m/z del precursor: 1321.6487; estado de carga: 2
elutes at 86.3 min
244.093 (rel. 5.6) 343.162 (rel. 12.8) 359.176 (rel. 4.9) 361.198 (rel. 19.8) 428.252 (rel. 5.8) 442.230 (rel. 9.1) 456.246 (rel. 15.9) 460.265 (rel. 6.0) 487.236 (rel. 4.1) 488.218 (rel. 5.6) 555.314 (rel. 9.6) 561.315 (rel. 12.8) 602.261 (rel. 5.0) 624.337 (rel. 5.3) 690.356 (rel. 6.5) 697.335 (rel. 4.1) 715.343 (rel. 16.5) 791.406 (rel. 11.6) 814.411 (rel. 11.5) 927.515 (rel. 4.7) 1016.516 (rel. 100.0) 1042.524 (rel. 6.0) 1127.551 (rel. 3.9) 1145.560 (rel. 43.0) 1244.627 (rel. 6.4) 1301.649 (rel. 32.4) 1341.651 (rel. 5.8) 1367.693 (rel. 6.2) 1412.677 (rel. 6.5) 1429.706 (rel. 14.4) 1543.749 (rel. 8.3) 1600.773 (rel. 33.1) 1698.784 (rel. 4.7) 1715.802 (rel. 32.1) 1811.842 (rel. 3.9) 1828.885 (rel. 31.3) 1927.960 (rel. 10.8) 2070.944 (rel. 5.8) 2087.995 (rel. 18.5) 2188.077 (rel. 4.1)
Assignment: VLDGAVC(cam)VLDGNQGVEPQTETVWR, probability 99%
Calculated monoisotopic mass: 2641.2806 Da
Precursor mass error: +0.8 ppm
Share of listed intensity explained: 93%
Order not fixed by the main ion series: V1-A5, P17-Q18, W23-R24
Annotation: y8 (1016.516) | y9 (1145.560) | y14 (1600.773) | y11 (1301.649) | y15 (1715.802) | y16 (1828.885) | y2 (361.198) | y18 (2087.995) | b7 (715.343) | b5 (456.246) | y12 (1429.706) | DGAV internal (343.162) | y4 (561.315) | y6 (791.406) | b8 (814.411) | y17 (1927.960) | b6 (555.314) | y13 (1543.749) | y5 (690.356) | y12-NH3 (1412.677) | y10 (1244.627) | y3 (460.265) | b10 (1042.524) | b13 (1341.651) | a5 (428.252) | y18-NH3 (2070.944) | DGA internal (244.093) | C(cam)VLD internal (488.218) | VC(cam)V internal (359.176) | y15-NH3 (1698.784) | b7-H2O (697.335) | y9-H2O (1127.551) | y16-NH3 (1811.842)

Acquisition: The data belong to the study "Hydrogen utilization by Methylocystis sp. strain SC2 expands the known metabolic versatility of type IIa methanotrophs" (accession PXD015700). Sample from Methylocystis hydrogenophila. Peptides were generated by digestion with trypsin. Source instrument: Q Exactive.